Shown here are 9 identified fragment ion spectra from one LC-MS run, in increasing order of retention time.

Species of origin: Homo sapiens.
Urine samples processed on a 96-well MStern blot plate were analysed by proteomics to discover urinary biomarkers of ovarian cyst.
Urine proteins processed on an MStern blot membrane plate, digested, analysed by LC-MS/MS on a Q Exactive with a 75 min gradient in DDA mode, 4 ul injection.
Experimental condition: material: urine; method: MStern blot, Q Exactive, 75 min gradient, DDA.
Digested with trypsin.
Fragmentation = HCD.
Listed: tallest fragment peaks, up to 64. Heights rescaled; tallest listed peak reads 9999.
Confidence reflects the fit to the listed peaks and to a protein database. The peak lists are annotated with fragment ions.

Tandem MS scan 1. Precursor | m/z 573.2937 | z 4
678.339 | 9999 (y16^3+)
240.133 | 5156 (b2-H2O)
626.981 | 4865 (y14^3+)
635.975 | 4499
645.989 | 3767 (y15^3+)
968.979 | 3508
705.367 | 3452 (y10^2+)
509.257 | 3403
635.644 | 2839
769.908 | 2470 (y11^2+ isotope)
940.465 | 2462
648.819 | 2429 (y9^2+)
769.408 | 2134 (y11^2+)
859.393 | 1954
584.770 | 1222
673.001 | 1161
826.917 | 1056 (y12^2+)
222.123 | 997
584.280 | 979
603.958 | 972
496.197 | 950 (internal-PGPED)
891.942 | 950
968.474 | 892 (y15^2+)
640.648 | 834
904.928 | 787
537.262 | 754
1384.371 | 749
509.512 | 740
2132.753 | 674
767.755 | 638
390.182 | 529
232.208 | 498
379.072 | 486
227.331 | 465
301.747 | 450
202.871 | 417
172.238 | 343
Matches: {"EKPGPEDKLHEQC[Carbamidomethyl]RPWRK": 0.90}
Molecular formula: C99H156N32O29S
Calculated mass: 2289.1437 Da
Error: +0.9 ppm
Bonds covered: 7 of 17
From protein: Folate receptor alpha (FOLR1, P15328)
Location: 45-62
Taxon: Homo sapiens
Precursor neutral mass: 2289.146 Da
Residues the ladder does not order: E1-K2, P5-E6, H10-K18

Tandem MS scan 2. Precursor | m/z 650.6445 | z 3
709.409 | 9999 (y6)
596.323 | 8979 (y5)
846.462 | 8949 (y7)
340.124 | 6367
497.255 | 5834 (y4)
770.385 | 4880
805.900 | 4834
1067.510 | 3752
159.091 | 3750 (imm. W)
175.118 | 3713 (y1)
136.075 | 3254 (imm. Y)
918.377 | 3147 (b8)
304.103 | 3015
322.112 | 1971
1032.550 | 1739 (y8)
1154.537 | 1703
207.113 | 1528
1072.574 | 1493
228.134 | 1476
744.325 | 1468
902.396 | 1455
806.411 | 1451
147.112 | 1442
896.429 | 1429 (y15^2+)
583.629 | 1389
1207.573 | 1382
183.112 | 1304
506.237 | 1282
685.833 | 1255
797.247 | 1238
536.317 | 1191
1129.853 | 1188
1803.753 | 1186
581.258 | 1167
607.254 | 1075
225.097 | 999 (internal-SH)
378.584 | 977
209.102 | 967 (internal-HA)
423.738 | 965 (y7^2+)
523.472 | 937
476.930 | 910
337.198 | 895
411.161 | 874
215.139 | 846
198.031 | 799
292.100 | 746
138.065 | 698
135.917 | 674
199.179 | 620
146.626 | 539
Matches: {"[Carbamyl]-DSHAGLYMWHLVGHQR": 0.90}
Molecular formula: C86H124N28O23S
Calculated mass: 1948.9115 Da
Error: +0.1 ppm
Bonds covered: 7 of 15
From protein: Secreted and transmembrane protein 1 (SECTM1, Q8WVN6)
Location: 109-124
Taxon: Homo sapiens
Precursor neutral mass: 1948.912 Da
Residues the ladder does not order: S2-M8, G13-Q15

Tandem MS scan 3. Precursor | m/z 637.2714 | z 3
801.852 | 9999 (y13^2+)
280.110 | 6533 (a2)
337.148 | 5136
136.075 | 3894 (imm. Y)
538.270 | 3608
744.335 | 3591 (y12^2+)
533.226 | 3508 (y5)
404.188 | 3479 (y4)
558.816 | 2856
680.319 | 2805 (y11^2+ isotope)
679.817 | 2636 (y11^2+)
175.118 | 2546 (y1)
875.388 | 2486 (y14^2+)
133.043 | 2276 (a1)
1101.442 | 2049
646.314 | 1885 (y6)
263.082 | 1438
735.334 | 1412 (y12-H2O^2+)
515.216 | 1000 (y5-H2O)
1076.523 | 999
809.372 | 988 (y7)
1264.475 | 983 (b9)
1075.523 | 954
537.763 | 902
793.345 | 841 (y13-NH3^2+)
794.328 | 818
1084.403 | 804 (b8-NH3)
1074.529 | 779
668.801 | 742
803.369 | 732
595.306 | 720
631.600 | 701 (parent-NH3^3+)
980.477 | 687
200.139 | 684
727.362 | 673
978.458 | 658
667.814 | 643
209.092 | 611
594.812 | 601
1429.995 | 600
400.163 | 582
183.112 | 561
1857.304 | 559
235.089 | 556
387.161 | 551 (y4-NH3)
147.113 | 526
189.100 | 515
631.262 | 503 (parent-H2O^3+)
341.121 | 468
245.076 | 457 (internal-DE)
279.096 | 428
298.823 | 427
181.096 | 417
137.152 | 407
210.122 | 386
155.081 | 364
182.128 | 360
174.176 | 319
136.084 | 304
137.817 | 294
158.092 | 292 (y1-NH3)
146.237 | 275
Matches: {"C[Carbamidomethyl]FDETRYEYLEGGDR": 0.99}
Molecular formula: C81H116N22O30S
Calculated mass: 1908.7948 Da
Error: -1.3 ppm
Bonds covered: 9 of 14
From protein: Hepatocyte growth factor activator serine protease (HGFAC, Q04756)
Location: 202-216
Taxon: Homo sapiens
Precursor neutral mass: 1908.792 Da
Residues the ladder does not order: T5-E8, G12-D14

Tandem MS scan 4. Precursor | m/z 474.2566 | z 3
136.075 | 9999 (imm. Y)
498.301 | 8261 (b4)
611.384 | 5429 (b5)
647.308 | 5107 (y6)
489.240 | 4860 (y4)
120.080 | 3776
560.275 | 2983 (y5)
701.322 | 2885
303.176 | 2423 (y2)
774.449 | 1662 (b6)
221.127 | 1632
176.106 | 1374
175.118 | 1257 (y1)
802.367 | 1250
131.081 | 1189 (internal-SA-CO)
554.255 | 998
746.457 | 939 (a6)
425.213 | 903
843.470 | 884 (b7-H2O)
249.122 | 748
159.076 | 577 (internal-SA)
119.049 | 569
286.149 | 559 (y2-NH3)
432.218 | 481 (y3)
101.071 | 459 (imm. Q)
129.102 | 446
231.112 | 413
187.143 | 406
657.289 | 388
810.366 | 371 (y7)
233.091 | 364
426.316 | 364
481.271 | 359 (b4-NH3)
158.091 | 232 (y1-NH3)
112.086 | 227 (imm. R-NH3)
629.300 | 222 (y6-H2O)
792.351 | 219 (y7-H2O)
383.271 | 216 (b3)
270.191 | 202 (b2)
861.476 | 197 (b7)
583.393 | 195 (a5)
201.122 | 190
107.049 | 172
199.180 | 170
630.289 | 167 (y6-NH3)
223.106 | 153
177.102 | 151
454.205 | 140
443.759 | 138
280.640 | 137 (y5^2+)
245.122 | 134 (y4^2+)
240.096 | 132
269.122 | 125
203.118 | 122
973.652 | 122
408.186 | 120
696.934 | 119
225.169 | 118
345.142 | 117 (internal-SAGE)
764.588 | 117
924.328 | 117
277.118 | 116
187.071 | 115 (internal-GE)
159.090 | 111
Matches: {"RLLDLYSAGEQR": 0.99}
Molecular formula: C61H101N19O20
Calculated mass: 1419.7470 Da
Error: +0.7 ppm
Bonds covered: 10 of 11
From protein: Matrix remodeling-associated protein 8 (MXRA8, Q9BRK3)
Location: 87-98
Taxon: Homo sapiens
Precursor neutral mass: 1419.748 Da
Residues the ladder does not order: R1-L2

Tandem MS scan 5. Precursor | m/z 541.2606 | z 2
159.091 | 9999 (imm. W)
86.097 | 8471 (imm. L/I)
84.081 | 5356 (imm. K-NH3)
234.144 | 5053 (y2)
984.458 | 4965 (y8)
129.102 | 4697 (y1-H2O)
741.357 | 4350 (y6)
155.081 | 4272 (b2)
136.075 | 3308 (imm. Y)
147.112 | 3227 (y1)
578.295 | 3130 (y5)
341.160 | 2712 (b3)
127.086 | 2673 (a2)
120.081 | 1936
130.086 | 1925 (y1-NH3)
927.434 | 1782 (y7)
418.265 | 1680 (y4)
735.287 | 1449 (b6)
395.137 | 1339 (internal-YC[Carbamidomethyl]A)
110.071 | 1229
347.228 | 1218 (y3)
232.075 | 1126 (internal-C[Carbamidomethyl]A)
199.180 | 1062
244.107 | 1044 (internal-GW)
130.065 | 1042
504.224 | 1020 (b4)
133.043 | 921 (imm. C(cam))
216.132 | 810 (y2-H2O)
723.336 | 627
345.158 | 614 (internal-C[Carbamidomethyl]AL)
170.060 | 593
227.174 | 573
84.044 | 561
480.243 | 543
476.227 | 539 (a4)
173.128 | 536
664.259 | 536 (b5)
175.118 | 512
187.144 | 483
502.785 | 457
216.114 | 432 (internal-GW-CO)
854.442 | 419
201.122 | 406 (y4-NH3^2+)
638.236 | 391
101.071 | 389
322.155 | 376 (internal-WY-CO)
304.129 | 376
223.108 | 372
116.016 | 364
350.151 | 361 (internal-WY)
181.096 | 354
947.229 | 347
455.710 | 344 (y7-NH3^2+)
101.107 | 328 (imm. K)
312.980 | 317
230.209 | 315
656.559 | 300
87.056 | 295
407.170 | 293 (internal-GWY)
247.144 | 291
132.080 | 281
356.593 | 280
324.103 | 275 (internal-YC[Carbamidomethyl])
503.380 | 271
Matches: {"PGWYC[Carbamidomethyl]ALSK": 0.99}
Molecular formula: C50H72N12O13S
Calculated mass: 1080.5063 Da
Error: +0.4 ppm
Bonds covered: 8 of 8
From protein: Tumor necrosis factor receptor superfamily member 1B (TNFRSF1B, P20333)
Location: 122-130
Taxon: Homo sapiens
Precursor neutral mass: 1080.507 Da
Residues the ladder does not order: none

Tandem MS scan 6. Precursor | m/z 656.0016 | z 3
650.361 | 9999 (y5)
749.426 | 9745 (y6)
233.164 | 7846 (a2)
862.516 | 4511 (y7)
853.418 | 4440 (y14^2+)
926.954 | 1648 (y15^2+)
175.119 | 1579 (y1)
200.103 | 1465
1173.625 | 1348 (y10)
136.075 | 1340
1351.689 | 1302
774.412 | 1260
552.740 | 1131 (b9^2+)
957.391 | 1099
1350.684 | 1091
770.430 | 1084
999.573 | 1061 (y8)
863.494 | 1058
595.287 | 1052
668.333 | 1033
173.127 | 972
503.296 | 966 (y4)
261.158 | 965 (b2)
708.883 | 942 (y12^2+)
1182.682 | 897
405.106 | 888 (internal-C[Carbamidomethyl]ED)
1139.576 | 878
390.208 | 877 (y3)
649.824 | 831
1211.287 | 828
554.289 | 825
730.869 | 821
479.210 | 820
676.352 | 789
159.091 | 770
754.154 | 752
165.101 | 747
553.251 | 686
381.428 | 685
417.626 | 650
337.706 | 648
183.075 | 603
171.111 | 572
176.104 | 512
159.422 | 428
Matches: {"LFC[Carbamidomethyl]EDKSSHLVFINTR": 0.99}
Molecular formula: C87H136N24O26S
Calculated mass: 1964.9778 Da
Error: +2.6 ppm
Bonds covered: 11 of 15
From protein: Collectin-12 (COLEC12, Q5KU26)
Location: 633-648
Taxon: Homo sapiens
Precursor neutral mass: 1964.983 Da
Residues the ladder does not order: C3-E4, D5-K6, N14-T15

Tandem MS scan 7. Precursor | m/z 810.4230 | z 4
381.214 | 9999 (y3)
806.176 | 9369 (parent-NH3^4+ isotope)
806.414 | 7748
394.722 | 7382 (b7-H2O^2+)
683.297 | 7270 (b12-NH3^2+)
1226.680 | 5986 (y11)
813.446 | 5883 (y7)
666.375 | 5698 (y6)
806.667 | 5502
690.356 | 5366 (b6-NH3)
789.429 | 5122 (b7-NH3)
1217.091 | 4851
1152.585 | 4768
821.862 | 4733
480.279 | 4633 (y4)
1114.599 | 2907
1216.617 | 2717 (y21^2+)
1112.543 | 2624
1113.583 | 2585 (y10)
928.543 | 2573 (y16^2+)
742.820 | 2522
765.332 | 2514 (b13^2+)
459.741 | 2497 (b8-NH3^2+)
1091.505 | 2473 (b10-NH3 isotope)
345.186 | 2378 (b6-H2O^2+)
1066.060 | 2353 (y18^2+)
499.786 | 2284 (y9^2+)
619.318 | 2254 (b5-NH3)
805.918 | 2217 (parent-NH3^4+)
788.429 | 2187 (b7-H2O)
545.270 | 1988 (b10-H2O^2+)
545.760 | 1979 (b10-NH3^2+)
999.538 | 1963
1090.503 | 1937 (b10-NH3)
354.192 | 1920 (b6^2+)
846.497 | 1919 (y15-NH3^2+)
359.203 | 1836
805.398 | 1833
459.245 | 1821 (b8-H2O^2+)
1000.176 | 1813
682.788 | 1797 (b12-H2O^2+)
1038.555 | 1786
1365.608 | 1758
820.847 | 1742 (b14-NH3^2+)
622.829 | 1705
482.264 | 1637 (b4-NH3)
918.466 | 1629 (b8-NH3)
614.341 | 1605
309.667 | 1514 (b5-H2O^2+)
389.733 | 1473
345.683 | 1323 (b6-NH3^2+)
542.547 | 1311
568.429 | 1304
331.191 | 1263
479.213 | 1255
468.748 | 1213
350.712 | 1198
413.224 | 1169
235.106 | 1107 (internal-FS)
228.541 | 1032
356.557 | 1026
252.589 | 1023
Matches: {"QLKEHAVEGDC[Carbamidomethyl]DFQLLKLDGKFSVVYAK isolated at M+1": 0.90}
Molecular formula: C146H229N37O44S
Calculated mass: 3236.6540 Da
Bonds covered: 12 of 27
From protein: Alpha-2-HS-glycoprotein (AHSG, P02765)
Location: 104-131
Taxon: Homo sapiens
Precursor neutral mass: 3237.663 Da (M+1 peak)
Residues the ladder does not order: Q1-A6, E8-D10, C11-D12, Q14-K17, G20-K21, S23-V24, Y26-K28

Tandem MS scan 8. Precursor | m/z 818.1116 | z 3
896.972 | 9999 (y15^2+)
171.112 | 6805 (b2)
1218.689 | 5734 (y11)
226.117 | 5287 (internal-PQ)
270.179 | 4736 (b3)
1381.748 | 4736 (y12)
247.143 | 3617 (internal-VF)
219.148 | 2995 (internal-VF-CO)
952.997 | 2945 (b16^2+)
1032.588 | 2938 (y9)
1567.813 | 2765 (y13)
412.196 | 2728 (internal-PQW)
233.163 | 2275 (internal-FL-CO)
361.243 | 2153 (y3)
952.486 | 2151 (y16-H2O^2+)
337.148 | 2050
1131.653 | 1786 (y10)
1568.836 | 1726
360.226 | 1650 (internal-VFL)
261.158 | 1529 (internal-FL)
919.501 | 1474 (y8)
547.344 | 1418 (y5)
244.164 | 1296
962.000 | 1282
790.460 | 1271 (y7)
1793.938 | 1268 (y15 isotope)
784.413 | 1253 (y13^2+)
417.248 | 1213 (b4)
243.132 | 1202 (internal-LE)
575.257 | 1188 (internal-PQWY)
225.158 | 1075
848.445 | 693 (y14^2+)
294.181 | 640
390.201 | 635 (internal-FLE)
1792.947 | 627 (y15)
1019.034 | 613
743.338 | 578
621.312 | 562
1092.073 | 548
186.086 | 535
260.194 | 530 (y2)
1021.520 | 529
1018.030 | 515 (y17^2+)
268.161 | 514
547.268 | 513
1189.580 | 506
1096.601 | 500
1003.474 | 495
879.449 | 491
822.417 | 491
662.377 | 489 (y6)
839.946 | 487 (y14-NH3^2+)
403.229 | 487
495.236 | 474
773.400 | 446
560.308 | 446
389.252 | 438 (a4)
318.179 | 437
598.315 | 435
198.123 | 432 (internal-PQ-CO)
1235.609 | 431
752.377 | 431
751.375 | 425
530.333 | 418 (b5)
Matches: {"AVVFLEPQWYSVLEKDSVTLK isolated at M+1": 0.90}
Molecular formula: C116H179N25O33
Calculated mass: 2450.3097 Da
Bonds covered: 17 of 20
From protein: Low affinity immunoglobulin gamma Fc region receptor III-B (FCGR3B, O75015)
Location: 26-46
Taxon: Homo sapiens
Precursor neutral mass: 2451.313 Da (M+1 peak)
Residues the ladder does not order: A1-V2, S17-V18, L20-K21

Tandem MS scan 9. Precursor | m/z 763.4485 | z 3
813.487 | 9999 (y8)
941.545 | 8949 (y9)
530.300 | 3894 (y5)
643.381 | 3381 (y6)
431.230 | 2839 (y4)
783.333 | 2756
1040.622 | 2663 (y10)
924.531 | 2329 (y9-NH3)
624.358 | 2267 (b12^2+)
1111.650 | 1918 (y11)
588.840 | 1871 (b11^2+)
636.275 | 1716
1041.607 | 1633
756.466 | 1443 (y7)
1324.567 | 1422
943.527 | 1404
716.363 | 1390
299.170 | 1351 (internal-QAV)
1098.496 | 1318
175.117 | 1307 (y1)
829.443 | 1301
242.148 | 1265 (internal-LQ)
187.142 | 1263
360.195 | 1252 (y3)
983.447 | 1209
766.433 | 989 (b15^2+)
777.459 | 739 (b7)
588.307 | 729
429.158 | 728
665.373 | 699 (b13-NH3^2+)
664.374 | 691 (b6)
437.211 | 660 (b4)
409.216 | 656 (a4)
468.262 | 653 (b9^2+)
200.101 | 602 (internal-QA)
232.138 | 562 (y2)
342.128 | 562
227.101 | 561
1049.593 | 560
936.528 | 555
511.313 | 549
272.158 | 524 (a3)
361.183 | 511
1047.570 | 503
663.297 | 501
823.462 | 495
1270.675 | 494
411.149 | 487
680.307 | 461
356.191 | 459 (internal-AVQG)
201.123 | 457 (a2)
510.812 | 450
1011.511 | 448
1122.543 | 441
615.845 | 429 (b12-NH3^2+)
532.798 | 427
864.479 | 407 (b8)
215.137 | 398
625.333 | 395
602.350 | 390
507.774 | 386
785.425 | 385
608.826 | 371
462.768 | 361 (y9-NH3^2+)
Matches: {"LDAHKVLSALQAVQGLLVAQGR isolated at M+1": 0.90}
Molecular formula: C101H175N31O29
Calculated mass: 2286.3172 Da
Bonds covered: 16 of 21
From protein: Angiotensinogen (AGT, P01019)
Location: 166-187
Taxon: Homo sapiens
Precursor neutral mass: 2287.324 Da (M+1 peak)
Residues the ladder does not order: L1-H4, K5-V6, L10-Q11